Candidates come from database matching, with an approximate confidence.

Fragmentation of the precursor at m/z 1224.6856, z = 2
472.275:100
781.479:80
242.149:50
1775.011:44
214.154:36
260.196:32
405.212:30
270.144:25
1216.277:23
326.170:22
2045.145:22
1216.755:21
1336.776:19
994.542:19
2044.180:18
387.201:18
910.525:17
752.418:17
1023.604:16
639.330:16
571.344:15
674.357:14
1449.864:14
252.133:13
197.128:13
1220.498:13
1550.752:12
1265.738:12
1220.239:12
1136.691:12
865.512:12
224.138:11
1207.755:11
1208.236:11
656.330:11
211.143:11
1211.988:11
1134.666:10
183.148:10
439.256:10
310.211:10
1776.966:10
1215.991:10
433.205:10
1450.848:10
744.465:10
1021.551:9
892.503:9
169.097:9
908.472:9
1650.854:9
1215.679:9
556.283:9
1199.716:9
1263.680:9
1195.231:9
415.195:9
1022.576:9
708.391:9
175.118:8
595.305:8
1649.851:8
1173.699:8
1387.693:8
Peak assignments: PA internal at 169.097; PI-CO internal at 183.148; VP internal at 197.128; PI internal at 211.143; a2 at 214.154; b2-H2O at 224.138; b2 at 242.149; PAT-H2O internal at 252.133; y2 at 260.196; PAT internal at 270.144; PIV internal at 310.211; PEV internal at 326.170; b3-H2O at 387.201; b3 at 405.212; YPAT internal at 433.205; PEVL internal at 439.256; y4 at 472.275; b5-NH3 at 556.283; y5 at 571.344; PATPEV internal at 595.305; PEVLAE internal at 639.330; b6-H2O at 656.330; b6 at 674.357; y7 at 781.479; y8-H2O at 892.503; y8 at 910.525; y19++ at 1022.576; y9 at 1023.604; y10 at 1136.691; prec-H2O++ at 1215.679; y11 at 1265.738; y12 at 1336.776; y13 at 1449.864; b15-H2O at 1649.851; b15-NH3 at 1650.854; y16 at 1775.011; y19 at 2044.180
First choice: QIYPATPEVLAEILEPIVPDLK
ID confidence: very high, 99%
Mods: none | Calculated mass: 2447.3563 Da | Precursor mass error: +0.1 ppm | Explained intensity: 70% | Bond coverage: 13 of 21 | Source protein: Iron-containing alcohol dehydrogenase (Moth_1911, Q2RH78) | Position in protein: 305-326 | Observed mass: 2447.357 Da | Order taken from the database: Q1-I2, P4-T6, P7-V9, P16-I17, P19-D20, L21-K22

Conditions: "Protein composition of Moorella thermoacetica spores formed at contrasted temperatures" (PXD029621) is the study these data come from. The material is from Moorella thermoacetica ATCC 39073. The sample: strain: ATCC 39073; material: spores; treatment: sporulation at 55 °C; medium: meat liver agar; extract: total spore protein extract. The proteins were cleaved with trypsin. The peptide ions were fragmented by HCD; the mass spectrometer was Exactive Plus.